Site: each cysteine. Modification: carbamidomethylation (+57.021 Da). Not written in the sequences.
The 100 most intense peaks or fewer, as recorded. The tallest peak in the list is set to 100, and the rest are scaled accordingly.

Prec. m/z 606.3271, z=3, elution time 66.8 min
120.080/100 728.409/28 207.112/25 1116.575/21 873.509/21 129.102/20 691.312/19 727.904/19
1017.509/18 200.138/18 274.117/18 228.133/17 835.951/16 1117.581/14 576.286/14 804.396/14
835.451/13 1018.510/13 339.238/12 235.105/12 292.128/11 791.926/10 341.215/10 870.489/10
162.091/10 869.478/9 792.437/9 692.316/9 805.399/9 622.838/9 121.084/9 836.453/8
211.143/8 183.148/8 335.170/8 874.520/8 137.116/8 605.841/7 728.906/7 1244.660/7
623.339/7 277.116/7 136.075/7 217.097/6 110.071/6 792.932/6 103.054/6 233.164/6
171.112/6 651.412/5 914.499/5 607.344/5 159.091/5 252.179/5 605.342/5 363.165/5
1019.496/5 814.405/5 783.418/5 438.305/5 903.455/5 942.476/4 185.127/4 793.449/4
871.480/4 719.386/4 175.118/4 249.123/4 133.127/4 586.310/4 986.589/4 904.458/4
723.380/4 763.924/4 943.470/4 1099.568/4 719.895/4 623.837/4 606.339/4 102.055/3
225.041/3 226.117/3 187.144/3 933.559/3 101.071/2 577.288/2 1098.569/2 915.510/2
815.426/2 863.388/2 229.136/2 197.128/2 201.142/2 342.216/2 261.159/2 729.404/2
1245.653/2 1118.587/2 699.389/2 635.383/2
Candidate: FSGAPLKVNVIDNTWR (0.99)
PTMs: none | Formula: C83H129N23O23 | Precursor mass error: -2.0 ppm | Bond coverage: 12 of 15 | Protein: Metaxin-3 (MTX3, Q5HYI7) | Species: Homo sapiens | Residues the ladder does not order: P5-L6, N13-W15
Explained peaks:
* 120.080 = immonium F
* 121.084 = immonium F 13C
* 159.091 = immonium W
* 175.118 = y1
* 183.148 = int PL-CO
* 207.112 = a2
* 211.143 = int PL
* 217.097 = b2-H2O
* 226.117 = int GAP
* 235.105 = b2
* 274.117 = b3-H2O
* 292.128 = b3
* 335.170 = a4
* 339.238 = int PLK
* 363.165 = b4
* 438.305 = int PLKV
* 576.286 = y4
* 577.288 = y4 13C
* 622.838 = y10 2+
* 623.339 = y10 2+ 13C
* 623.837 = y10 2+ 13C2
* 651.412 = int PLKVNV
* 691.312 = y5
* 692.316 = y5 13C
* 719.386 = y12-NH3 2+
* 727.904 = y12 2+
* 728.409 = y12 2+ 13C
* 728.906 = y12 2+ 13C2
* 729.404 = y12 2+ 13C3
* 783.418 = y14-NH3 2+
* 791.926 = y14 2+
* 804.396 = y6
* 805.399 = y6 13C
* 835.451 = y15 2+
* 835.951 = y15 2+ 13C
* 836.453 = y15 2+ 13C2
* 903.455 = y7
* 904.458 = y7 13C
* 914.499 = b9
* 915.510 = b9 13C
* 1017.509 = y8
* 1018.510 = y8 13C
* 1098.569 = y9-H2O
* 1116.575 = y9
* 1117.581 = y9 13C
* 1118.587 = y9 13C2
* 1244.660 = y10
* 1245.653 = y10 13C

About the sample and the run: The specimen is from Homo sapiens. The sample: extract: whole proteome; method: triplex SILAC (light/medium/heavy), basic reversed-phase fractionation, Q Exactive; silac mix: light lenalidomide 1 uM, medium lenalidomide 10 uM, heavy DMSO; fraction: 20. Enzyme: trypsin. The spectra were recorded with HCD fragmentation.